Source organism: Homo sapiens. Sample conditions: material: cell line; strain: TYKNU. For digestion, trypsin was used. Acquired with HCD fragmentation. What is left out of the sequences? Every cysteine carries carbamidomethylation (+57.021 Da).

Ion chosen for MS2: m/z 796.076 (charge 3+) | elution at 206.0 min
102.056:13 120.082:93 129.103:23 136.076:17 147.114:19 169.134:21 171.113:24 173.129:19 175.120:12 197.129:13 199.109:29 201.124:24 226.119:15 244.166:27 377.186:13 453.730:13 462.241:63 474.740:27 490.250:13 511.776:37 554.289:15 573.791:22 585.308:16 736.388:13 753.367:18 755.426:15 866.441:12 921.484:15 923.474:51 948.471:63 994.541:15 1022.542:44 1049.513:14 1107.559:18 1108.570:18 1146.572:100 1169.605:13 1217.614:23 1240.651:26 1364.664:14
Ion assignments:
mz,ion
147.114,y1+
490.250,y4+
736.388,y6+
948.471,y8+
474.740,y8++
1049.513,y9+
1146.572,y10+
573.791,y10++
1217.614,y11+
1364.664,y12+
753.367,b6+
377.186,b6++
866.441,b7+
923.474,b8+
462.241,b8++
1022.542,b9+
511.776,b9++
1169.605,b10+
585.308,b10++
1240.651,b11+
129.103,y1-H2O+
453.730,b8-NH3++
994.541,a9+
171.113,int. LG
199.109,int. PT
226.119,int. PQ
102.056,imm E
120.082,imm F
Putative IDs: {"QRNPQELGVFAPTPDFVDVEK": "secure, 99%"}
PTMs: none
Elemental formula: C107H164N28O34
Monoisotopic mass: 2385.1965 Da
Source protein: Ras and Rab interactor 2 (RIN2, Q8WYP3)
Protein's organism: Homo sapiens
Order not shown by the fragments: Q1-E6, P14-D15, F16-V17, D18-E20